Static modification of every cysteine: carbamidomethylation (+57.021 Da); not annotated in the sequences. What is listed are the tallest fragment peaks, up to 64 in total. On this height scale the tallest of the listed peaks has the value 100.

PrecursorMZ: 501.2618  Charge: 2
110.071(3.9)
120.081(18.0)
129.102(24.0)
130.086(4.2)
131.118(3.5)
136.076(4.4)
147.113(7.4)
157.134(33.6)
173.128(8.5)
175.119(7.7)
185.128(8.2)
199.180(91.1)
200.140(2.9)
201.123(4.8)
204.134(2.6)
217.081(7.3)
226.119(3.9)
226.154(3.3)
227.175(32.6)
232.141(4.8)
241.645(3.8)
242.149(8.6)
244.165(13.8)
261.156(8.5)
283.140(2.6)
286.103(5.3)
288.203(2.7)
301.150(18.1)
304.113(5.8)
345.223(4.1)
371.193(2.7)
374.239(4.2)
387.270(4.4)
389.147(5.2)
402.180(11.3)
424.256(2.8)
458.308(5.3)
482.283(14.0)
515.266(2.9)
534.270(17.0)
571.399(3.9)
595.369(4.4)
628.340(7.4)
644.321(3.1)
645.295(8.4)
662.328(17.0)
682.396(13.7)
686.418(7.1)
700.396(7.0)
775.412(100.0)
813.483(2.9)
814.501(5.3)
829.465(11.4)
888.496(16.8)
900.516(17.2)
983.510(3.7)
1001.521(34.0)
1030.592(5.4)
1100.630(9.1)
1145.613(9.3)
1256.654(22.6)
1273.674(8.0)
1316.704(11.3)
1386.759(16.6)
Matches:
* GDFSIHIGR, 90%
Formula: C44H68N14O13
Mass error: +0.0 ppm
Bonds covered: 7 of 8
Protein: Nucleoside diphosphate kinase (NEMVEDRAFT_v1g169568, A7SE68)
Protein's organism: Nematostella vectensis
Peak identities:
ion	m/z
y1 +R	175.119
y2 +G	232.141
y3 +I	345.223
y4 +H	482.283
y4++	241.645
y5 +I	595.369
y6 +S	682.396
y7 +F	829.465
b4-H2O	389.147
precursor	1001.521
imm H	110.071
imm F	120.081

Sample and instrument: The material is from Nematostella vectensis. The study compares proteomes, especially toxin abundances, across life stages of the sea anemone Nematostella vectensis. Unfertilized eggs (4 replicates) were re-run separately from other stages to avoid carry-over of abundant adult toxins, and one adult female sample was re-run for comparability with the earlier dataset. Proteolysis: trypsin. Mass spectrometer: Q Exactive. Fragment peaks have been charge-reduced to 1+ wherever their charge could be determined.